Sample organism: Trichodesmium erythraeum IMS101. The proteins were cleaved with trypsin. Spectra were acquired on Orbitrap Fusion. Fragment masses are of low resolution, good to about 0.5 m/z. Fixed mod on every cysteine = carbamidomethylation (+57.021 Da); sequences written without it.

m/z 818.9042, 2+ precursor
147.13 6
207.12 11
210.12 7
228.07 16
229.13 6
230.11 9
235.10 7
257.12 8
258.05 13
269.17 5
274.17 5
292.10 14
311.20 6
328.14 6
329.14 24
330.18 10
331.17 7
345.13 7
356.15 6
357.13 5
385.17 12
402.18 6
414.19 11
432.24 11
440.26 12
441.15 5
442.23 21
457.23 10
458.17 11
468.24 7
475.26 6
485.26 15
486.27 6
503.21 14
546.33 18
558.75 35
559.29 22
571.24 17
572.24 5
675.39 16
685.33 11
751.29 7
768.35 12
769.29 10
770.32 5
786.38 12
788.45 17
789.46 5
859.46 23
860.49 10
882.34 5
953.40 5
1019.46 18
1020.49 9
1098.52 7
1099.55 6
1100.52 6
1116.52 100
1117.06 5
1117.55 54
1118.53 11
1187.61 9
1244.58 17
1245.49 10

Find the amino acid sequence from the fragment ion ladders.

Converting the precursor at m/z 818.9042 (2+) to neutral mass gives 1635.794 Da.

Start at 19.018 (water plus a proton) and follow the y series from the C-terminus:
y1 147.13: +128.11 = K/Q
y3 331.17: +184.04 = a gap that may be A + L/I, or P + S (this step gives no order)
y4 432.24: +101.07 = T
y5 546.33: +114.09 = N
y6 675.39: +129.06 = E
y7 788.45: +113.06 = L/I
y8 859.46: +71.01 = A
y9 1019.46: +160.00 = C(+57.02)
y10 1116.52: +97.06 = P
y11 1187.61: +71.09 = A
y12 1244.58: +56.97 = G
The gap from the last y ion to the whole peptide (MH+) is 392.22, which corresponds to an unread stretch

These steps get as far as <gap 392.22>GAPCALENT<gap 184.04>(K/Q), leaving the gaps open. L = Leu or Ile.

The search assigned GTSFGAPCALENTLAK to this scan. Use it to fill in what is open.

The gap of 392.22 is GTSF, calculated 392.170.
The gap of 184.04 is LA, calculated 184.121.
Whole peptide: calculated 1635.793 Da, measured 1635.794.

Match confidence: 0.99
Peaks accounted for: 147.13 is y1; 228.07 is b3-H2O; 331.17 is y3; 414.19 is y4-H2O; 432.24 is y4; 503.21 is b6-H2O; 546.33 is y5; 558.75 is y10++; 675.39 is y6; 788.45 is y7; 789.46 is y7 13C; 859.46 is y8; 860.49 is y8 13C; 1019.46 is y9; 1020.49 is y9 13C; 1098.52 is y10-H2O; 1116.52 is y10; 1187.61 is y11; 1244.58 is y12; 1245.49 is y12 13C